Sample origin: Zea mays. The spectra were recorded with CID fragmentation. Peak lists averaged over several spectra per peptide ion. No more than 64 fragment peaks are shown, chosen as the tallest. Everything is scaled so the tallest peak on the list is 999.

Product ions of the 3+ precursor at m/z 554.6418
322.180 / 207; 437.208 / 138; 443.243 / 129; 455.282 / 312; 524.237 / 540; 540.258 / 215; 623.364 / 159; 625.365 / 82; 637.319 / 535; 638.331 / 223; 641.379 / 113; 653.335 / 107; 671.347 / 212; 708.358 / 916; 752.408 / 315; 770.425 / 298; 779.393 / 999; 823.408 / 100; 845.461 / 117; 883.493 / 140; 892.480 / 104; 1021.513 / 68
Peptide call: LVELVSEIAAISDFR (confident)
Molecular formula: C75H124N18O24
Calculated monoisotopic mass: 1660.9036 Da
Explained intensity: 84%
Stretches of unproven order: L1-L4, V5-S6, F14-R15
Annotated peaks:
322.180 / 207 y2+; 437.208 / 138 y3+; 443.243 / 129 none; 455.282 / 312 b4+; 524.237 / 540 y4+; 540.258 / 215 none; 623.364 / 159 b6-H2O+; 625.365 / 82 none; 637.319 / 535 y5+; 638.331 / 223 y5+ isotope; 641.379 / 113 b6+; 653.335 / 107 none; 671.347 / 212 none; 708.358 / 916 y6+; 752.408 / 315 b7-H2O+; 770.425 / 298 b7+; 779.393 / 999 y7+; 823.408 / 100 none; 845.461 / 117 none; 883.493 / 140 b8+; 892.480 / 104 y8+; 1021.513 / 68 y9+